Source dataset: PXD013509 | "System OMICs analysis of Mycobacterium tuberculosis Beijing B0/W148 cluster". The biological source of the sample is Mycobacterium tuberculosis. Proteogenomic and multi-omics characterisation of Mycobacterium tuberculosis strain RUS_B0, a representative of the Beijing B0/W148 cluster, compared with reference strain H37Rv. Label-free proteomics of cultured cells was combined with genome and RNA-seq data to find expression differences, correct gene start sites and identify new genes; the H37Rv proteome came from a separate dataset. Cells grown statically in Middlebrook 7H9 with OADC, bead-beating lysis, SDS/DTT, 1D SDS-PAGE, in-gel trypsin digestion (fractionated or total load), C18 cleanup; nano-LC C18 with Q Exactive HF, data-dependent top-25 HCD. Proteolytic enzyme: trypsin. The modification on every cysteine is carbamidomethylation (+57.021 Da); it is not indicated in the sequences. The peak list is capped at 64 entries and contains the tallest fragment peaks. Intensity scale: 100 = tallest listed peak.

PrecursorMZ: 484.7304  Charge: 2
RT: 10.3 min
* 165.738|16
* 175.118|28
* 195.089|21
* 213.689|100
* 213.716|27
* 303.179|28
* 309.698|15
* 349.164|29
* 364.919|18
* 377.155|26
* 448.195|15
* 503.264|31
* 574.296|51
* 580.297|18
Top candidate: EAGHAAEQR
Confidence in the match: confident, 99%
PTMs: none | Monoisotopic mass: 967.4472 Da | Share of listed intensity explained: 47% | Bond coverage: 4 of 8 | Source protein: Cytochrome bc1 complex cytochrome b subunit (qcrB, P9WP37) | Protein's organism: Mycobacterium tuberculosis | Measured neutral mass: 967.446 Da
What each peak is: y1 175.118, GH internal 195.089, y2 303.179, b4-H2O 377.155, b5-H2O 448.195, y4 503.264, y5 574.296